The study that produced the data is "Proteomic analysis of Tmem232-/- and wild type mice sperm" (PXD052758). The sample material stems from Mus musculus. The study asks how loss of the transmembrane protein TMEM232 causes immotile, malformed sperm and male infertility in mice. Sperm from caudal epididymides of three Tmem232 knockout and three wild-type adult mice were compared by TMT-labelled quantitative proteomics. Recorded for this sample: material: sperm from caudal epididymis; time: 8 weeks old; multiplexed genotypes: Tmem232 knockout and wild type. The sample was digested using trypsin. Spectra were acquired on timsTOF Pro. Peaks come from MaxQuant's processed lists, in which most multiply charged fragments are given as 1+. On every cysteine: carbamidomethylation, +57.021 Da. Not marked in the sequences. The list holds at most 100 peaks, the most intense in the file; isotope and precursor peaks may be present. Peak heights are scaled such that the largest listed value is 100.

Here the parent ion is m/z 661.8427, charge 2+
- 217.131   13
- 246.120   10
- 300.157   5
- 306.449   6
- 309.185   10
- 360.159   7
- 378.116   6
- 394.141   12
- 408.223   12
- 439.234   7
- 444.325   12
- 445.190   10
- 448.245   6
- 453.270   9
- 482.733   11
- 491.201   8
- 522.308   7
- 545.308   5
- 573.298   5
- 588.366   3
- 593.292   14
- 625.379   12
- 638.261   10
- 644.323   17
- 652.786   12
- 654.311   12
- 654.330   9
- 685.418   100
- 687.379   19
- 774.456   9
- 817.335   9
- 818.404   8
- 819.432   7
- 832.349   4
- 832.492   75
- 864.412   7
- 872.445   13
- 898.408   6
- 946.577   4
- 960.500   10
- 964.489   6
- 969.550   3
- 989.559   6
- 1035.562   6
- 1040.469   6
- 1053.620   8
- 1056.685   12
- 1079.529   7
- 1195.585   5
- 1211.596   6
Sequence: MDMLFPGSIALK (likely)
Precursor neutral mass: 1321.671 Da
Fragment matches:
360.159: int(DML)
378.116: b3
444.325: y4
491.201: b4
588.366: y6
638.261: b5
685.418: y7
832.492: y8